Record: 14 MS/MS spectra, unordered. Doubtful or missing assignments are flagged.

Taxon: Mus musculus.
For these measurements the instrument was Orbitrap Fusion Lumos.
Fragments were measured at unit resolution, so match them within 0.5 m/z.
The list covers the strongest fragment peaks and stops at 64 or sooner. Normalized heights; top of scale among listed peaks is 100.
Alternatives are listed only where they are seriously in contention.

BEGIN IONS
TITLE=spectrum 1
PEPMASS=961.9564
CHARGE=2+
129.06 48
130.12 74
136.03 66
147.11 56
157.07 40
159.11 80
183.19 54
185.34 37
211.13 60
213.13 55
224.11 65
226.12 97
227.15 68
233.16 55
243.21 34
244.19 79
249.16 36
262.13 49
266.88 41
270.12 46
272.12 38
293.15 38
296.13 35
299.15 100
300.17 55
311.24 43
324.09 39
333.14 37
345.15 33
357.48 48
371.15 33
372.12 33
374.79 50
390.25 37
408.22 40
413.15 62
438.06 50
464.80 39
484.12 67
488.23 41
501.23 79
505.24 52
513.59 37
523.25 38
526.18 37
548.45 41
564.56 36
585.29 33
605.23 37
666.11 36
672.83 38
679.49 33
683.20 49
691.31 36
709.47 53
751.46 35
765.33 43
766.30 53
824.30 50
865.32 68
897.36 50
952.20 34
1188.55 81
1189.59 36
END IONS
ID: none found

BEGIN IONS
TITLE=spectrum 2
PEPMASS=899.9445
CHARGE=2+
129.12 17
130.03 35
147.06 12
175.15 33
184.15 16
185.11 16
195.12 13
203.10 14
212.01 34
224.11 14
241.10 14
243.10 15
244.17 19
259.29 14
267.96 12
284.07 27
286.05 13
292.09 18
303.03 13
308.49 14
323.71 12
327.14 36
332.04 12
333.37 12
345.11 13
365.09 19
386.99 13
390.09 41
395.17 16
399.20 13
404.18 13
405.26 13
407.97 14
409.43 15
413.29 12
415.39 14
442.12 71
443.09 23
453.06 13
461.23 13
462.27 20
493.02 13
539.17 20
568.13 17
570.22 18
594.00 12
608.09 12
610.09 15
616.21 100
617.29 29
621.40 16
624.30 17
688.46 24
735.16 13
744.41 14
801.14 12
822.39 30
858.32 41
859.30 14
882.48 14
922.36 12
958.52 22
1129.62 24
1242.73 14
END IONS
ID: no reliable match

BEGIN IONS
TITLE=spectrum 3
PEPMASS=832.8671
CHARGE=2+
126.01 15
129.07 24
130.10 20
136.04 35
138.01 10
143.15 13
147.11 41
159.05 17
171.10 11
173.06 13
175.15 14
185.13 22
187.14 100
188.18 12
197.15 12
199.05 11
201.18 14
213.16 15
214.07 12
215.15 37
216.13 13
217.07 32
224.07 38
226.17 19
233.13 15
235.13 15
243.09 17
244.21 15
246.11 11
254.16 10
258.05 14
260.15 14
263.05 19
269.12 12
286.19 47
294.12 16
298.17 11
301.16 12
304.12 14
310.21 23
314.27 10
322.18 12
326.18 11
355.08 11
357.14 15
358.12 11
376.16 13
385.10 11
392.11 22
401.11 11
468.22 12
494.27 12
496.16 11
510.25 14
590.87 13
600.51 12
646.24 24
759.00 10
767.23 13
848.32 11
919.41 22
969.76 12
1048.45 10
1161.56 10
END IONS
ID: unassigned

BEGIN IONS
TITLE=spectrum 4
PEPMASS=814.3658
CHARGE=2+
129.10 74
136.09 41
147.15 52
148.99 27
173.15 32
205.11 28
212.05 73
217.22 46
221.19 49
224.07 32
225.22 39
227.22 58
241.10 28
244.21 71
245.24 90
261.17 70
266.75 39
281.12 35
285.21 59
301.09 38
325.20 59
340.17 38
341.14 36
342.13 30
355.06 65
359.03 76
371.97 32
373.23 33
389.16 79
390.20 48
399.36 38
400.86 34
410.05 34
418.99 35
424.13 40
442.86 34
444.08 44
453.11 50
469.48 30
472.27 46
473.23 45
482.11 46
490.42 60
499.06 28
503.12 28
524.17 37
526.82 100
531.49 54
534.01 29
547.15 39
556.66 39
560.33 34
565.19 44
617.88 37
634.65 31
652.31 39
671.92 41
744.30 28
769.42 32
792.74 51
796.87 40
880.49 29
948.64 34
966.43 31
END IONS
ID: unassigned

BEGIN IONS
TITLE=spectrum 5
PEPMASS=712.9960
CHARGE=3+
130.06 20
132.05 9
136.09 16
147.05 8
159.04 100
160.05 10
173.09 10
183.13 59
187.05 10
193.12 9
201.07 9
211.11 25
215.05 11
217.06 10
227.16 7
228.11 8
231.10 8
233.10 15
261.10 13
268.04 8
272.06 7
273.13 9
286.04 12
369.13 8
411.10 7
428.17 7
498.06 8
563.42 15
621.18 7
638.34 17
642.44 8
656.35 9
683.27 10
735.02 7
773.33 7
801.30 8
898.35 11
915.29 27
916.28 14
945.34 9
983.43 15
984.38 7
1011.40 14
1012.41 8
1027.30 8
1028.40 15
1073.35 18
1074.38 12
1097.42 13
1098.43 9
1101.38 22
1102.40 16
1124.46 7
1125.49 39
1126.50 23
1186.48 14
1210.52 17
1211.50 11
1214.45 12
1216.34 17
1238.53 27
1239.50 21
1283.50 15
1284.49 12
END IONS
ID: unassigned

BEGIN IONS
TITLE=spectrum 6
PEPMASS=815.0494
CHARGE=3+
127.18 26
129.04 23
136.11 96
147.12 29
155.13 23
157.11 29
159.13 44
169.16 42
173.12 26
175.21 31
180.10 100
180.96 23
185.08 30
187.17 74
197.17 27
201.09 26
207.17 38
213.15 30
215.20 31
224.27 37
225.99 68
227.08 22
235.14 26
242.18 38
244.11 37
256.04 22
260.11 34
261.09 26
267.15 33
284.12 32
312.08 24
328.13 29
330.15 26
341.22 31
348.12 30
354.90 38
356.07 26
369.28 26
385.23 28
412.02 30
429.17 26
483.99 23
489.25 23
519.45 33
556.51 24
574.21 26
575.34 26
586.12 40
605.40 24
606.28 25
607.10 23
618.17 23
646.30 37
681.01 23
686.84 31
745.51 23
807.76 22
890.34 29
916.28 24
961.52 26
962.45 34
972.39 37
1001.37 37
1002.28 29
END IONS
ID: no peptide assigned

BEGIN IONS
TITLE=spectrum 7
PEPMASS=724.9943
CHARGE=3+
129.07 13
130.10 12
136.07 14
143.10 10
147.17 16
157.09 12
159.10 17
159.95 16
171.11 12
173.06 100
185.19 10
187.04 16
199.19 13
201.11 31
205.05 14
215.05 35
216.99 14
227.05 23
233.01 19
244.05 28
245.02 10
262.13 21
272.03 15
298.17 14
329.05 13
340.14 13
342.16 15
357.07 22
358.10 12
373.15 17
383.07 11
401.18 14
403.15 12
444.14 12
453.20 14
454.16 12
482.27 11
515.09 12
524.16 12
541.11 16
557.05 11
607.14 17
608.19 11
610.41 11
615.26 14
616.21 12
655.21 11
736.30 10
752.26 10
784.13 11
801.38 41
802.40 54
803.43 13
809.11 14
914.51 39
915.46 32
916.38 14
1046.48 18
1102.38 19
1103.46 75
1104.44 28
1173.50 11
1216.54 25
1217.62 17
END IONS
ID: unassigned

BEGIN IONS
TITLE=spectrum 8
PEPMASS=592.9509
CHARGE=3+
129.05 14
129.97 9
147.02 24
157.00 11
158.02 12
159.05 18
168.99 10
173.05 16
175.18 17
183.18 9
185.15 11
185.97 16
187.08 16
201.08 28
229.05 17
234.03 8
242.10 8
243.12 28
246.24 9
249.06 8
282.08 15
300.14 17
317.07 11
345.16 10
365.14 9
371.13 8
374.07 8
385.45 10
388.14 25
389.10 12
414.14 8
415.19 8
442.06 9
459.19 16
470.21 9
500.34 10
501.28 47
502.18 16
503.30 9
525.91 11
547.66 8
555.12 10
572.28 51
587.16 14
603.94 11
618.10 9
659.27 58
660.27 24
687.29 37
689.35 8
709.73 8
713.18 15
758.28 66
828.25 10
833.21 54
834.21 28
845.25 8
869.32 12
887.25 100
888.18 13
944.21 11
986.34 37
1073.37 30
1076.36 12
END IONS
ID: KRATDPS(ph)GLHSSGPER selected as M+2
Reliability: 60%
Other candidates: KRATDPSGLHS(ph)SGPER selected as M+2 (prob. 10%); DQTRADSSIPDSDQLK selected as M+1 (prob. 10%); KRATDPSGLHSS(ph)GPER selected as M+2 (prob. 5%)
Interpreted peaks for the first candidate: 659.27 is b12++; 572.28 is b5 or b10++; 687.29 is b14-H3PO4++; 201.08 is y3++; 175.18 is y1; 158.02 is y1-NH3; 385.45 is y7++; 442.06 is y8++; 470.21 is y9++

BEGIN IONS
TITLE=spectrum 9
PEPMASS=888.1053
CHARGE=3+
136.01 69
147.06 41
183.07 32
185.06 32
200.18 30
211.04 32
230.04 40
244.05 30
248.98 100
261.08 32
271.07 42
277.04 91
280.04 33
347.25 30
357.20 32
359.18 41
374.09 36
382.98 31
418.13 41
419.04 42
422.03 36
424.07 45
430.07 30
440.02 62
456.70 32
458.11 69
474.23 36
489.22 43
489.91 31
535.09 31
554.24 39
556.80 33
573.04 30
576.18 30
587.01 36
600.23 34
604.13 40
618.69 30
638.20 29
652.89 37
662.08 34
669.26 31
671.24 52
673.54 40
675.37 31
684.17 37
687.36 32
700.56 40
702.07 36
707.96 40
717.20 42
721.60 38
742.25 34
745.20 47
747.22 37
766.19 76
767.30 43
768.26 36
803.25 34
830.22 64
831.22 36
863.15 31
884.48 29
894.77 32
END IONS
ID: (ac)-VKVQGLNS(ph)KVAVGQEQAFS(ph)VNTR selected as M+1
Reliability: 45%
Other candidates: S(ph)SSLTLPPKYNQPFFVTSLPDDK selected as M+1 (prob. 10%); (ac)-VKVQGLNS(ph)KVAVGQEQAFSVNT(ph)R selected as M+1 (prob. 5%)
Interpreted peaks for the first candidate: 766.19 is b14++; 489.22 is y4; 673.54 is b12++; 554.24 is b5 or b15+++; 702.07 is b13++; 803.25 is y6; 894.77 is b16++; 638.20 is y5-H2O

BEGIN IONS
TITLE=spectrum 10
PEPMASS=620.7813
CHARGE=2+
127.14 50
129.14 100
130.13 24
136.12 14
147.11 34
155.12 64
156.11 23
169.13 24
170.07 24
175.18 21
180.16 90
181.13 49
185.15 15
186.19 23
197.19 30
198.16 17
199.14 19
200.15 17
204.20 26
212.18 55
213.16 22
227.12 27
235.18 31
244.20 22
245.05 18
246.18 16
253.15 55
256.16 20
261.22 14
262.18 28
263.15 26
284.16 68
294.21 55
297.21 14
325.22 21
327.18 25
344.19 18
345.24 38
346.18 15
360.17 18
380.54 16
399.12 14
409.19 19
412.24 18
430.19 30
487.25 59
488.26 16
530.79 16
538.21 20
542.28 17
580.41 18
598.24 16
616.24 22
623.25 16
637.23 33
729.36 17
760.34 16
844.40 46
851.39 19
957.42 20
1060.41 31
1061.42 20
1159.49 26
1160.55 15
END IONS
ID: unidentified

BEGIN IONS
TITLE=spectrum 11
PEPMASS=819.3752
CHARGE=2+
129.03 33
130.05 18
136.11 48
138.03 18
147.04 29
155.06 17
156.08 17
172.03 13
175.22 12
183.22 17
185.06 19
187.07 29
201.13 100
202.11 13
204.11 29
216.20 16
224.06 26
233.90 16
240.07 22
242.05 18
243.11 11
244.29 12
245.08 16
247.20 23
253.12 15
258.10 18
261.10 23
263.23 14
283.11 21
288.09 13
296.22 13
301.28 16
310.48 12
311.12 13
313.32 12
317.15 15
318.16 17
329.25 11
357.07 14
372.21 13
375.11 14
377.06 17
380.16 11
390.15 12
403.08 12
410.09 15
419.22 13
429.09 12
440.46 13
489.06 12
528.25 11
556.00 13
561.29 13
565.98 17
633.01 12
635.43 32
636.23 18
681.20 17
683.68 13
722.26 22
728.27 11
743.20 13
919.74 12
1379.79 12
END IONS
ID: unknown

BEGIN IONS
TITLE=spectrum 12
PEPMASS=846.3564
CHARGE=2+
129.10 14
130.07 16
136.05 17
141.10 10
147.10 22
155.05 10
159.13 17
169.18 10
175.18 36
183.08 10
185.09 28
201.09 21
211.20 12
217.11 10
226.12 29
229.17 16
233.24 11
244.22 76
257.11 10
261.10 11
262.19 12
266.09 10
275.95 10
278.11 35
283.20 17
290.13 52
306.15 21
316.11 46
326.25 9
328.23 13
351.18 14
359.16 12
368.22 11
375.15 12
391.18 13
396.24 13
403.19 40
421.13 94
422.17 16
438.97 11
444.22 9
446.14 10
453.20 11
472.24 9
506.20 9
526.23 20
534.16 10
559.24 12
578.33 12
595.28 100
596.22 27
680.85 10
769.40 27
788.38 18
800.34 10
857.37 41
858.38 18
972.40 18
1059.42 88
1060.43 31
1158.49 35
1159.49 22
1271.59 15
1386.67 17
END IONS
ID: unknown

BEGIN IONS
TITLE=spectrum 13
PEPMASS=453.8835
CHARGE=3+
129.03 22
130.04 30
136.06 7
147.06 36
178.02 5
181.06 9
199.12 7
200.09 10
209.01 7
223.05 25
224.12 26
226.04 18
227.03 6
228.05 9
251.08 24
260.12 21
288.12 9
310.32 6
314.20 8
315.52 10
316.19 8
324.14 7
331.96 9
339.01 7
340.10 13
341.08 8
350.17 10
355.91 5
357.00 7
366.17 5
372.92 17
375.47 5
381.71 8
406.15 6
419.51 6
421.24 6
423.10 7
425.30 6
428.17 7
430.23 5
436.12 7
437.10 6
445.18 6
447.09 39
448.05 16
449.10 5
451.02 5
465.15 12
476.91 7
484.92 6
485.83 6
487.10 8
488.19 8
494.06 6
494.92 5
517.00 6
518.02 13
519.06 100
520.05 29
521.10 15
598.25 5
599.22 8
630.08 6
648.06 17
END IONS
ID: none found

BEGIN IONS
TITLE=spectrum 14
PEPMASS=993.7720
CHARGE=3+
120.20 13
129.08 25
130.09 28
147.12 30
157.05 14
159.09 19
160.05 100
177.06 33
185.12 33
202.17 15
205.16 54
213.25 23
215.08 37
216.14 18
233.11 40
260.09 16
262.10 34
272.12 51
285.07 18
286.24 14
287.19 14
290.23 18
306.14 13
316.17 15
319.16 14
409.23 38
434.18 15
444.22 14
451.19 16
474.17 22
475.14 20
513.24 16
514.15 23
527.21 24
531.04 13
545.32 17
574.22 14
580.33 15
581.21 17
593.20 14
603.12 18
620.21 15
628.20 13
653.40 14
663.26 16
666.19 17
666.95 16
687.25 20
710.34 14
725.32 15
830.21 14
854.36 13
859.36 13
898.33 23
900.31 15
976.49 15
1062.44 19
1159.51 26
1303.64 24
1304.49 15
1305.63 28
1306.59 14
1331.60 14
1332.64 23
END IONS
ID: no reliable match